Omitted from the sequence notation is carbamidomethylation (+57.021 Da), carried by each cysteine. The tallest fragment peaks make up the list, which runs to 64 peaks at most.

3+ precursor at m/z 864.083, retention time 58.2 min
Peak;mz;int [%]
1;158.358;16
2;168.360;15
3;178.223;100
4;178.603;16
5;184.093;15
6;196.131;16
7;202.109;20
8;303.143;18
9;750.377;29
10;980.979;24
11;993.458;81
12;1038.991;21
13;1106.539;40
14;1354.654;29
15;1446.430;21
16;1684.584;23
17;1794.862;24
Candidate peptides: {"AVDTQDTDVYKTFIGADFIEEGR": "about even"}
Neutral mass: 2589.227 Da
Labelled peaks: y6+ = 750.38; y9+ = 993.46; y10+ = 1106.54; y12+ = 1354.65; y17++ = 980.98

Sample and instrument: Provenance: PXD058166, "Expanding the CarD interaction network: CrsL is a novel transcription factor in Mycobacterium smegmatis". This one is from Mycolicibacterium smegmatis. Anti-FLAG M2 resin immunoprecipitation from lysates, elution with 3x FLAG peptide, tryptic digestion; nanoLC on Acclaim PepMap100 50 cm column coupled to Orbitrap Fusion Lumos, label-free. Conditions of this sample: material: cells; genotype: wild type (untagged); time: stationary phase (24 h); medium: Middlebrook 7H9 with 0.2% glycerol and 0.05% Tween 80; extract: anti-FLAG immunoprecipitation eluate. The digestion used trypsin. These are HCD spectra acquired on Orbitrap Fusion Lumos.